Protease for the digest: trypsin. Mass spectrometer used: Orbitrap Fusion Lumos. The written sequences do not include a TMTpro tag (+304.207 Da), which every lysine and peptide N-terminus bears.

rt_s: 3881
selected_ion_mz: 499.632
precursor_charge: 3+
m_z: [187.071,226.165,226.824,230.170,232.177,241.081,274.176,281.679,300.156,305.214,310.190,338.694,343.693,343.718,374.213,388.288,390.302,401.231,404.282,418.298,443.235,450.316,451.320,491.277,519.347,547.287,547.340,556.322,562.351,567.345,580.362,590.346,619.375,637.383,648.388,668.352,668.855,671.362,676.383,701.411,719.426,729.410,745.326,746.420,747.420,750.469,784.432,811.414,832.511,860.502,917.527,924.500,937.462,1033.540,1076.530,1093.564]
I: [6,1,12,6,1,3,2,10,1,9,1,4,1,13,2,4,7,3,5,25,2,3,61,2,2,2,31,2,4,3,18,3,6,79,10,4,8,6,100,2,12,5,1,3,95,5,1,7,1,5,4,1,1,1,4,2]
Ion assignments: 187.07: internal-GE; 226.17: y1++; 281.68: y2-H2O++; 300.16: internal-LGE; 305.21: cleaved tag; 310.19: y3-H2O++; 390.30: a1; 418.30: b1; 451.32: y1; 519.35: a2; 547.34: b2; 562.35: y2-H2O; 580.36: y2; 619.38: y3-H2O; 637.38: y3; 648.39: a3; 676.38: b3; 719.43: a4; 729.41: b4-H2O; 747.42: b4; 750.47: y4; 832.51: a5; 860.50: b5; 917.53: b6
ID: IEEALGEK (prob. 0.99)
Modifications: only the fixed ones | Chemical formula: C54[13C]14H115N11[15N]4O21 | Explained intensity: 81% | Bond coverage: 7 of 7 | Neutral mass: 1495.874 Da | Order not fixed by the main ion series: none